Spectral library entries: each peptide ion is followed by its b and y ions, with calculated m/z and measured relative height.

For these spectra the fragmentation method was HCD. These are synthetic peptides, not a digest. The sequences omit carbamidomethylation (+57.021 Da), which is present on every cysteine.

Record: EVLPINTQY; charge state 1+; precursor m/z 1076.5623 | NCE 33
182.08 [1] "y1"
229.12 [32] "b2"
310.14 [22] "y2"
342.20 [17] "b3"
411.19 [7] "y3"
439.26 [22] "b4"
525.23 [13] "y4"
552.34 [6] "b5"
638.31 [2] "y5"
666.38 [3] "b6"
735.37 [100] "y6"
767.43 [5] "b7"
848.45 [22] "y7"
895.49 [2] "b8"

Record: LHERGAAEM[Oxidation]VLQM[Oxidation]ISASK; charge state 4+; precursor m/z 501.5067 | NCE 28
147.11 [7] "y1"
234.14 [4] "y2"
251.15 [5] "b2"
305.18 [3] "y3"
337.83 [15] "b9³⁺"
368.20 [3] "b7²⁺"
390.70 [3] "y7²⁺"
392.21 [16] "y4"
408.54 [2] "b11³⁺"
432.72 [18] "b8²⁺"
447.24 [2] "y8²⁺"
451.23 [3] "b12³⁺"
500.24 [6] "b13³⁺"
505.30 [15] "y5"
506.24 [100] "b9²⁺"
536.29 [1] "b4"
555.77 [54] "b10²⁺"
566.95 [2] "b15³⁺"
593.32 [1] "b5"
612.31 [12] "b11²⁺"
630.65 [1] "y17³⁺"
652.33 [19] "y6"
664.35 [1] "b6"
676.34 [11] "b12²⁺"
735.39 [2] "b7"
749.86 [4] "b13²⁺"
780.39 [23] "y7"
864.43 [4] "b8"
893.48 [3] "y8"
1011.47 [5] "b9"
1110.54 [2] "b10"

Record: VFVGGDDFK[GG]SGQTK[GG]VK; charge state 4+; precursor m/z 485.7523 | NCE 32
147.11 [43] "y1"
246.18 [41] "y2"
247.14 [100] "b2"
295.19 [4] "y4²⁺"
346.21 [7] "b3"
403.23 [3] "b4"
431.24 [3] "y7²⁺"
488.32 [33] "y3"
552.31 [27] "y8²⁺"
575.28 [4] "b6"
589.37 [66] "y4"
625.85 [20] "y9²⁺"
683.36 [7] "y10²⁺"
690.31 [11] "b7"
717.43 [14] "y5"
740.87 [42] "y11²⁺"
769.38 [30] "y12²⁺"
774.45 [42] "y6"
797.89 [53] "y13²⁺"
847.43 [3] "y14²⁺"
861.48 [88] "y7"
1103.62 [16] "y8"

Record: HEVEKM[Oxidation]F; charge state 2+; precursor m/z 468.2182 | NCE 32
166.09 [17] "y1"
267.11 [100] "b2"
313.12 [25] "y2"
366.18 [32] "b3"
385.68 [13] "b6²⁺"
441.22 [11] "y3"
495.22 [58] "b4"
623.31 [53] "b5"
669.33 [10] "y5"
798.37 [9] "y6"

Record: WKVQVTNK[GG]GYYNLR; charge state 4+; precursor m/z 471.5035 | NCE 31
175.12 [23] "y1"
283.16 [3] "y4²⁺"
288.20 [23] "y2"
315.18 [6] "b2"
321.19 [2] "b5²⁺"
364.69 [2] "y5²⁺"
371.72 [4] "b6²⁺"
402.25 [66] "y3"
414.25 [8] "b3"
428.74 [3] "b7²⁺"
514.27 [19] "y7²⁺"
542.31 [12] "b4"
549.81 [3] "b8²⁺"
565.31 [100] "y4"
566.31 [30] "y13³⁺"
571.29 [11] "y8²⁺"
621.81 [11] "y9²⁺"
641.38 [6] "b5"
728.37 [35] "y5"
785.39 [77] "y6"
1027.53 [6] "y7"

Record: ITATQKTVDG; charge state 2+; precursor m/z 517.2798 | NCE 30
191.07 [41] "y2"
215.14 [83] "b2"
372.72 [3] "b7²⁺"
374.70 [13] "y7²⁺"
387.22 [4] "b4"
460.74 [6] "y9²⁺"
479.76 [4] "b9²⁺"
515.28 [3] "b5"
519.28 [22] "y5"
643.38 [4] "b6"
647.34 [22] "y6"
748.38 [40] "y7"
819.42 [100] "y8"
843.49 [8] "b8"
920.47 [60] "y9"

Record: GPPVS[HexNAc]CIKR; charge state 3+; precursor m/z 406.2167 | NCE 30
155.08 [100] "b2"
175.12 [28] "y1"
252.13 [19] "b3"
303.21 [3] "y2"
416.30 [3] "y3"
531.78 [2] "y7²⁺"
576.33 [11] "y4"
866.44 [3] "y5"

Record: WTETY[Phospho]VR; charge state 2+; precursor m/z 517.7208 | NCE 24
175.12 [12] "y1"
274.19 [14] "y2"
288.13 [40] "b2"
309.64 [4] "y4²⁺"
374.16 [2] "y5²⁺"
417.18 [3] "b3"
424.68 [4] "y6²⁺"
517.22 [21] "y3"
518.22 [38] "b4"
618.26 [68] "y4"
747.31 [99] "y5"
848.35 [100] "y6"

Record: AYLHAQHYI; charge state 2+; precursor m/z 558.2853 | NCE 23
235.11 [26] "b2"
295.17 [34] "y2"
384.69 [16] "y6²⁺"
411.21 [43] "b7²⁺"
432.22 [15] "y3"
441.24 [57] "y7²⁺"
485.25 [11] "b4"
492.74 [100] "b8²⁺"
631.32 [24] "y5"
684.35 [11] "b6"
768.38 [39] "y6"
821.41 [48] "b7"
881.46 [22] "y7"

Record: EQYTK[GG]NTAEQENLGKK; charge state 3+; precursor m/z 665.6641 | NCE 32
147.11 [43] "y1"
258.11 [41] "b2"
332.23 [33] "y3"
445.31 [25] "y4"
473.25 [19] "y8²⁺"
559.36 [28] "y5"
688.40 [45] "y6"
737.39 [21] "y12²⁺"
787.91 [41] "y13²⁺"
816.46 [67] "y7"
869.44 [64] "y14²⁺"
945.50 [100] "y8"
1016.54 [52] "y9"
1117.58 [25] "y10"
1231.63 [25] "y11"

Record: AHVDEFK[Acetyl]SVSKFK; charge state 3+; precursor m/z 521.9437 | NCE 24
147.11 [4] "y1"
209.10 [34] "b2"
294.18 [4] "y2"
304.69 [3] "y5²⁺"
308.17 [8] "b3"
348.21 [8] "y6²⁺"
422.28 [3] "y3"
423.20 [3] "b4"
433.26 [10] "y7²⁺"
435.21 [13] "b7²⁺"
478.73 [6] "b8²⁺"
506.79 [9] "y8²⁺"
509.31 [22] "y4"
552.24 [12] "b5"
571.32 [6] "y9²⁺"
608.38 [14] "y5"
628.83 [23] "y10²⁺"
678.36 [100] "y11²⁺"
695.41 [56] "y6"
699.31 [15] "b6"
709.36 [5] "b12²⁺"
746.89 [3] "y12²⁺"
865.51 [6] "y7"
869.42 [7] "b7"
956.45 [3] "b8"
1142.55 [1] "b10"

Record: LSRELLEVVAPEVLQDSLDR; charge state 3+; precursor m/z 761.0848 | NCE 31
175.12 [13] "y1"
290.15 [4] "y2"
357.22 [2] "b3"
403.23 [2] "y3"
421.24 [10] "b7²⁺"
470.78 [19] "b8²⁺"
490.26 [19] "y4"
520.31 [9] "b9²⁺"
555.83 [4] "b10²⁺"
586.30 [59] "y10²⁺"
599.35 [4] "b5"
605.29 [20] "y5"
621.82 [14] "y11²⁺"
712.44 [4] "b6"
733.35 [30] "y6"
841.48 [39] "b7"
846.43 [35] "y7"
940.55 [61] "b8"
945.50 [24] "y8"
1039.61 [29] "b9"
1074.54 [12] "y9"
1110.65 [63] "b10"
1171.60 [100] "y10"
1242.63 [18] "y11"
1336.75 [4] "b12"
1341.70 [5] "y12"
1435.82 [3] "b13"